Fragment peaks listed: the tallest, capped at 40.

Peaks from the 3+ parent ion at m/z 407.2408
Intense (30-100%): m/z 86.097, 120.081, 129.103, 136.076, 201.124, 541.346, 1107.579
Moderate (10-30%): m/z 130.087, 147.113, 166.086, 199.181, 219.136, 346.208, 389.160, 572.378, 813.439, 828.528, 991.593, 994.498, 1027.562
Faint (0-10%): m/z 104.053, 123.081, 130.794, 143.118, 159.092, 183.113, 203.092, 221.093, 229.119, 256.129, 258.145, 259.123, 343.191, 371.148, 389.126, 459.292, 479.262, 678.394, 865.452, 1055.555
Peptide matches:
* DLYGAKLIAQK (prob. 0.99)
Elemental formula: C56H94N14O16; Calculated monoisotopic mass: 1218.6972 Da; Precursor error: +2.7 ppm; Explained intensity: 51%; Bonds covered: 6 of 10; Observed mass: 1218.701 Da; Stretches of unproven order: D1-L2, G4-K6, A9-Q10
Assignments:
  147.113 y1
  346.208 y3
  459.292 y4
  572.378 y5
  828.528 y8
  991.593 y9
  229.119 b2
  129.103 y1-H2O
  130.087 y1-NH3
  258.145 y2-NH3
  201.124 a2
  221.093 int YG
  86.097 imm. L/I
  136.076 imm. Y

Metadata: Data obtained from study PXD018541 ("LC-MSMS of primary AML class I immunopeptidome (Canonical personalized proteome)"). Biological source: Homo sapiens. Sample conditions: material: leukemic blasts; clinical group: acute myeloid leukemia; extract: MHC class I peptides. No protease was added before measurement. Acquired on Q Exactive HF.